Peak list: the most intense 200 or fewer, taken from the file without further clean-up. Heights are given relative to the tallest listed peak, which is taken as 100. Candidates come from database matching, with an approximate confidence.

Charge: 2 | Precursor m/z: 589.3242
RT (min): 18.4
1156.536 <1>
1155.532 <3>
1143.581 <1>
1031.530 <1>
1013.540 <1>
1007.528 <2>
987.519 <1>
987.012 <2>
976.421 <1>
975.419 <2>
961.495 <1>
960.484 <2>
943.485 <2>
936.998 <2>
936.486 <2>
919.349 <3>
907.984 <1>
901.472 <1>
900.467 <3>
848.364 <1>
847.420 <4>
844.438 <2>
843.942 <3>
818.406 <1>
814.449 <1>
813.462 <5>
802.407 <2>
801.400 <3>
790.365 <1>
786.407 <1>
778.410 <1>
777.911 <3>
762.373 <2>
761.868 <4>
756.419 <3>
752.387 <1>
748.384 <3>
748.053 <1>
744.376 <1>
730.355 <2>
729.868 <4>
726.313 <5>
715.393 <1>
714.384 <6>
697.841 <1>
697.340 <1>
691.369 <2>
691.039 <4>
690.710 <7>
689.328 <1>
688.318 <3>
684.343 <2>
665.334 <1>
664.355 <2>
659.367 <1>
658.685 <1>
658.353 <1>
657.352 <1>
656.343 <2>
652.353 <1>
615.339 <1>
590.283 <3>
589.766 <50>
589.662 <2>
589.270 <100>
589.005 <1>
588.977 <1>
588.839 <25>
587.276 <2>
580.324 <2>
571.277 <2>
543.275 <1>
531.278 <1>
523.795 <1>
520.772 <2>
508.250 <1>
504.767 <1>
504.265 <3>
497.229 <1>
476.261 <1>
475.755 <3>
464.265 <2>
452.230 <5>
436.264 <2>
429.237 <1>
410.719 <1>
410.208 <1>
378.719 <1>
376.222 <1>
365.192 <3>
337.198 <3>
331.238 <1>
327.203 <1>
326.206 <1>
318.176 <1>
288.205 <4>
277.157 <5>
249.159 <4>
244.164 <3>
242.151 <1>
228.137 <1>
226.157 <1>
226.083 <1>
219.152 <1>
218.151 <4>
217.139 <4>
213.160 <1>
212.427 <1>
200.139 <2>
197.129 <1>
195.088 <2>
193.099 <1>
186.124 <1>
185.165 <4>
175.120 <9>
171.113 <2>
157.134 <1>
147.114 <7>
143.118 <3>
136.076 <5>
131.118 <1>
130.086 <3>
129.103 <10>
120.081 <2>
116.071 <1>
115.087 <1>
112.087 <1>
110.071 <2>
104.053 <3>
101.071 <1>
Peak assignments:
- 147.11: y1 +K
- 218.15: y2 +A
- 331.24: y3 +L
- 714.38: y6 +GYY
- 813.46: y7 +V
- 475.76: y8(2+) +H
- 1007.53: y9 +G
- 504.27: y9(2+)
- 171.11: b2 +GL
- 228.14: b3 +G
- 365.19: b4 +H
- 464.27: b5 +V
- 684.34: b7 +GY
- 847.42: b8 +Y
- 960.48: b9 +L
- 1031.53: b10 +A
- 129.10: y1-18
- 130.09: y1-17
- 1013.54: b10-18
- 143.12: a2
- 200.14: a3
- 337.20: a4
- 580.32: precursor-18(2+)
- 110.07: imm H
- 136.08: imm Y
- 504.77: y9(2+)+i
- 715.39: y6+i
- 961.50: b9+i
Best hit: GLGHVGYYLAK, very high
Modifications: none
Molecular formula: C56H84N14O14
Cleavages seen: 8 of 10
Protein match: Leucine dehydrogenase (DEACI_2530, A0A8S0WGR4)
Cleavage: one end was not made by the enzyme

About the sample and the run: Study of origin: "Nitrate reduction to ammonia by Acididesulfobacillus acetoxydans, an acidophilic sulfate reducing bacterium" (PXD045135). Organism of origin: Acididesulfobacillus acetoxydans. Sample details: strain: DSM 29876; material: cells; medium: anoxic basal medium with glycerol and yeast extract; time: mid-exponential phase; treatment: nitrate as electron acceptor (20 mM nitrate). Peptides were produced with trypsin as the protease. Spectra were acquired by HCD fragmentation; the instrument was Orbitrap Exploris 480.